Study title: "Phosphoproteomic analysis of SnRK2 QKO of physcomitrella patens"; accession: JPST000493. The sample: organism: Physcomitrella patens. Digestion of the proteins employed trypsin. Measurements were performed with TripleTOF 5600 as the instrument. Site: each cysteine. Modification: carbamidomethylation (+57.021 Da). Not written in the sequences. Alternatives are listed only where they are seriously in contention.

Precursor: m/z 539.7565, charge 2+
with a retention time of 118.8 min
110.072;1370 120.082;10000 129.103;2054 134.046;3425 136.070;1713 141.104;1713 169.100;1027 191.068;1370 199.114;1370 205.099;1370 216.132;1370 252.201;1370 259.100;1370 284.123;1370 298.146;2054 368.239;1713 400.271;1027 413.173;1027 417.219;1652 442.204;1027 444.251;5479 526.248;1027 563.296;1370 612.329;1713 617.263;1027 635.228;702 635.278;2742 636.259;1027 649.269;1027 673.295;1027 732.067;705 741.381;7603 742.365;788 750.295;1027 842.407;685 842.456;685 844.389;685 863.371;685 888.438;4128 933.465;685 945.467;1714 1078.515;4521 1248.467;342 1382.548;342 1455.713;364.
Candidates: {"SKLDPAEFGD": 0.99}
Modifications: none
Calculated monoisotopic mass: 1077.4979 Da
Matched intensity: 55%
Bonds covered: 7 of 9
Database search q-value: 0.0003
Peptide ends: one end was not made by the enzyme
Fragment matches: 120.082 immonium F, 134.046 y1, 191.068 y2, 205.099 int(FG), 216.132 b2, 284.123 int(DPA), 444.251 b4, 612.329 b6, 617.263 y6-H2O, 635.278 y6, 741.381 b7, 750.295 y7, 863.371 y8, 888.438 b8, 945.467 b9